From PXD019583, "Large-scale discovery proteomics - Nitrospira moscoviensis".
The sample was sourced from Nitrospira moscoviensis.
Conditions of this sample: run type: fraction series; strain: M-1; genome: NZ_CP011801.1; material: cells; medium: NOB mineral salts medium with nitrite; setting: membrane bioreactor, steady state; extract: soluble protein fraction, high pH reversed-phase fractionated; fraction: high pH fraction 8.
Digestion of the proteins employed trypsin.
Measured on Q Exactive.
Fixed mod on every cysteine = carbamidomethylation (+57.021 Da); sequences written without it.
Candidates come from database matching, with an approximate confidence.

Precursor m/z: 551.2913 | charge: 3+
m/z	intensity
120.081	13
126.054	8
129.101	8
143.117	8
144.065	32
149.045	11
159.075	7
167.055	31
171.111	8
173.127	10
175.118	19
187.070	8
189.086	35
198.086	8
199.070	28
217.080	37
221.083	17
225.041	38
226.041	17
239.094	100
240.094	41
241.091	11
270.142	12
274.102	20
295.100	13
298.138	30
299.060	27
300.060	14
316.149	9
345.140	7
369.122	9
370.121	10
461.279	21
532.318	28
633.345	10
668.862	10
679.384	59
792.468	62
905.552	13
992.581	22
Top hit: DTVASGESILFAGTKR (99%)
Mods: none
Chemical formula: C71H118N20O25
Theoretical neutral mass: 1650.8577 Da
Precursor mass error: -3.4 ppm
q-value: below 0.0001
Source protein: Small ribosomal subunit protein uS2 (rpsB, A0A0K2GB56)
Protein positions: 59-74
Species: Nitrospira moscoviensis
Measured neutral mass: 1650.852 Da
Explained peaks:
imm F	120.08
int VA-28	143.12
int AS	159.08
int VA	171.11
y1	175.12
int GE	187.07
a2	189.09
b2-18	199.07
b2	217.08
int SGE	274.10
b3-18	298.14
b3	316.15
int ASGE	345.14
y4	461.28
y5	532.32
y12^2+	633.35
y13^2+	668.86
y6	679.38
y7	792.47
y8	905.55
y9	992.58